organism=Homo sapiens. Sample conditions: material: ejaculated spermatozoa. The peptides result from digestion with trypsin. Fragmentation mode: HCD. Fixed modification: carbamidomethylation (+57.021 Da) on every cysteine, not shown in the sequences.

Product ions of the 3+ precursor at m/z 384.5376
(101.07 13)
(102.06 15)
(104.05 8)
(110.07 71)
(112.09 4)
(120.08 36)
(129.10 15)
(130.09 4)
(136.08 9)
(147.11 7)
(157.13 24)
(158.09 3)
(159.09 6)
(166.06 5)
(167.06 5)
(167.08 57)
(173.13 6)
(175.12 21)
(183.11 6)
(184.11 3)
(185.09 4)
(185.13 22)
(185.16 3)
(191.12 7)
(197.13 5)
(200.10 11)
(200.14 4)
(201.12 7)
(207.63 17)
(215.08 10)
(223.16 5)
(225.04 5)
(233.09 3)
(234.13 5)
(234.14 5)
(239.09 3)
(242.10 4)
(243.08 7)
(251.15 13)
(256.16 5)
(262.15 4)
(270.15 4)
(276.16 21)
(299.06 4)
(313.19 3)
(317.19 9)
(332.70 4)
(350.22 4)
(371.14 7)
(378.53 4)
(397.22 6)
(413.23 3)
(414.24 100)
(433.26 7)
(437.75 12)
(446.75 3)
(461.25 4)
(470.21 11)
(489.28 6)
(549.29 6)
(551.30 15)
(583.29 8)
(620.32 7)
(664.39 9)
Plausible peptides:
1) QMQ(+0.98)VLHPAAR [90%]
2) Q(+0.98)MQVLHPAAR [10%]
PTMs: deamidation on Q3
Formula: C49H82N16O14S
Intensity explained: 51%
Taxon: Homo sapiens
Order not fixed by the main ion series: Q1-M2, Q3-V4
What each peak is, taking the likeliest candidate: 101.07 is a1, 104.05 is Imm-M, 110.07 is Imm-H, 112.09 is Imm-R-NH3, 158.09 is y1-NH3, 175.12 is y1, 207.63 is y4^2, 223.16 is internal LH-CO, 242.10 is b2-H2O, 243.08 is b2-NH3, 251.15 is internal LH, 276.16 is y5^2, 317.19 is y3, 332.70 is y6^2, 350.22 is internal VLH, 371.14 is b3-H2O, 378.53 is parent-H2O^3, 397.22 is y4-NH3, 414.24 is y4, 446.75 is y8^2, 470.21 is b4-H2O, 551.30 is y5, 583.29 is b5-H2O, 664.39 is y6